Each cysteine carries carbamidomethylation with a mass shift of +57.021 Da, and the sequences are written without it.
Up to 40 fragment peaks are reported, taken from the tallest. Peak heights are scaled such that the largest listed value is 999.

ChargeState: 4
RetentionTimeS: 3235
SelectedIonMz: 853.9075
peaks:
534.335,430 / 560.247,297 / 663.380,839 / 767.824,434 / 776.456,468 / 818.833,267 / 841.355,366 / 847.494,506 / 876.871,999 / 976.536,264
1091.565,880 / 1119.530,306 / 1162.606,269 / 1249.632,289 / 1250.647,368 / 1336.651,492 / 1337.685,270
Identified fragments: 534.335 -> y4, 663.380 -> y5, 776.456 -> y6, 847.494 -> y7, 976.536 -> y8, 1091.565 -> y9, 1162.606 -> y10, 1249.632 -> y11, 1336.651 -> y12, 560.247 -> b11^2+, 767.824 -> b16^2+, 841.355 -> b17^2+, 876.871 -> b18^2+
Peptide candidates:
1. SLHDAGHSTNVGDEGGFAPNLSSADEALEFVLR: 0.90
Mass error: +1.2 ppm
Bonds covered: 13 of 32
Species: Amycolatopsis mediterranei
Neutral mass: 3411.601 Da
Order not fixed by the main ion series: S1-V11, G12-G16, P19-L21, F30-R33

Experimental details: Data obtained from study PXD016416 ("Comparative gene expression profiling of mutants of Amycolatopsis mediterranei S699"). Taxonomy: Amycolatopsis mediterranei S699. Experimental condition: material: cells. The peptides come from proteins digested with trypsin. Spectra from Q Exactive.